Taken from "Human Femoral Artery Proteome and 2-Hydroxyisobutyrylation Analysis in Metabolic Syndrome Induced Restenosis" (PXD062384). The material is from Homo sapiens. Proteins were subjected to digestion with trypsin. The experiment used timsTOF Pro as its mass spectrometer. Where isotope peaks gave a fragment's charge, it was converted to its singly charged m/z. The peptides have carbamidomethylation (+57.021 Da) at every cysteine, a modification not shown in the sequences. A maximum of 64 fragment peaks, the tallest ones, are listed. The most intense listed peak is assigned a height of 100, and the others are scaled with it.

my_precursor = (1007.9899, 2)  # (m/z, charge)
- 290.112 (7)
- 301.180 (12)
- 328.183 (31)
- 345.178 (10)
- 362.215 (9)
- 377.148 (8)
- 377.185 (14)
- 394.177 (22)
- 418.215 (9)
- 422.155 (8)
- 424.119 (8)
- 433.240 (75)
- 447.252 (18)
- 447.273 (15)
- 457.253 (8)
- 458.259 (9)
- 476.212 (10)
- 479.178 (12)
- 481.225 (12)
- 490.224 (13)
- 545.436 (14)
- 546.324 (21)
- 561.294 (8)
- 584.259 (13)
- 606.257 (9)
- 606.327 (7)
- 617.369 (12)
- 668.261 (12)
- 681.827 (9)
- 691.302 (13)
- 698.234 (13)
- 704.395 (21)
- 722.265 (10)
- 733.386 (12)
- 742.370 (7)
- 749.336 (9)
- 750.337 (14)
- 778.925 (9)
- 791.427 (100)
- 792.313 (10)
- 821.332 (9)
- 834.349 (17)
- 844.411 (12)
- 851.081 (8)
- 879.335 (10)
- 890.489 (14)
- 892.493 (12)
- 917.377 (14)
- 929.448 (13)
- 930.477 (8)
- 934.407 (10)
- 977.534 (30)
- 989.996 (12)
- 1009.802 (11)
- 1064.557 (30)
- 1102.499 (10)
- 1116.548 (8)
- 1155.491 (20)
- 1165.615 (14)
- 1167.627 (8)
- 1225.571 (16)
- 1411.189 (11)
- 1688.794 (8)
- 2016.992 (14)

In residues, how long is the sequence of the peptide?
19 residues long.

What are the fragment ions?
328.18 b3, 345.18 y3-17, 377.15 DFN internal, 433.24 y4, 457.25 b4-18, 546.32 y5, 617.37 y6, 704.40 y7, 749.34 b6, 791.43 y8, 844.41 y16(2+), 890.49 y9, 934.41 b8-17, 977.53 y10, 1064.56 y11, 1165.62 y12

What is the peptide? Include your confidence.
VIDFNCTTSSVSSALANTK
Est. probability: 99%

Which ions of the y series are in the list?
y4, y5, y6, y7, y8, y9, y10, y11, y12 and y16.

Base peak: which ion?
The ion y8 accounts for m/z 791.427: the last 8 residues (SSALANTK), charge 1+.

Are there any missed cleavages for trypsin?
No missed cleavages.

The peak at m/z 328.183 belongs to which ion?
m/z 328.183 is assigned as b3, that is, the first 3 residues (VID), charge 1+.